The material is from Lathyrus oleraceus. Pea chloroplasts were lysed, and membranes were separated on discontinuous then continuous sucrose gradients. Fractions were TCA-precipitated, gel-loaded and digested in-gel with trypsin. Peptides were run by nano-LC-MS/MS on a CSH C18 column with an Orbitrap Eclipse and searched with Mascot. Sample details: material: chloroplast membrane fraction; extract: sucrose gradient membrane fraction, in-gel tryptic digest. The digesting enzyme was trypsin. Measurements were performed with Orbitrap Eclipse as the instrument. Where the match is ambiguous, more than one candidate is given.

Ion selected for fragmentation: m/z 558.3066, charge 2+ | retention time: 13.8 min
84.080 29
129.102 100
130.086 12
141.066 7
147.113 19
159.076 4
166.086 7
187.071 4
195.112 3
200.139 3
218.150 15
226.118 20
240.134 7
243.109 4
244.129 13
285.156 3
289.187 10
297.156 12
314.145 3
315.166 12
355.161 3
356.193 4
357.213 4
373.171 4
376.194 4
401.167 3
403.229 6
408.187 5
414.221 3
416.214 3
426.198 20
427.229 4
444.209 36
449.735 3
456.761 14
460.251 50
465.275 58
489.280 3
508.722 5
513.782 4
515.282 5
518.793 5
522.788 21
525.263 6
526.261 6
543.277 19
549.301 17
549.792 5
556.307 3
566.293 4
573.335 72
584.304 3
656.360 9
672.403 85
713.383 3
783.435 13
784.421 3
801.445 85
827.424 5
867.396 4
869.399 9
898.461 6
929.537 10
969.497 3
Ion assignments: 147.113: y1 +K, 218.150: y2 +A, 289.187: y3 +A, 403.229: y4 +N, 460.251: y5 +G, 573.335: y6 +L, 672.403: y7 +V, 801.445: y8 +E, 929.537: y9 +K, 465.275: y9(2+), 522.788: y10(2+) +D, 187.071: b2 +AD, 315.166: b3 +K, 444.209: b4 +E, 543.277: b5 +V, 656.360: b6 +L, 713.383: b7 +G, 827.424: b8 +N, 414.221: b8(2+), 898.461: b9 +A, 449.735: b9(2+), 969.497: b10 +A, 129.102: y1-18, 130.086: y1-17, 200.139: y2-18, 556.307: y6-17, 783.435: y8-18, 784.421: y8-17, 456.761: y9-17(2+), 513.782: y10-18(2+), 297.156: b3-18, 426.198: b4-18, 525.263: b5-18, 159.076: a2, 416.214: a4, 515.282: a5, 549.301: precursor-18(2+), 549.792: precursor-17(2+), 243.109: GNA internal, 244.129: DK internal, 285.156: LGN internal, 314.145: GNAA internal, 355.161: DKE-18 internal, 356.193: LGNA internal, 357.213: KEV internal, 373.171: DKE internal, 84.080: imm(K-17)
Best candidate: ADKEVLGNAAK
Conf.: 99%
Calculated monoisotopic mass: 1114.5982 Da
Intensity explained: 89%
Backbone bonds with an ion: 10 of 10
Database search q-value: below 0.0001
From protein: RuBisCO large subunit-binding protein subunit beta, chloroplastic (P08927)
Protein positions: 360-370
Precursor neutral mass: 1114.599 Da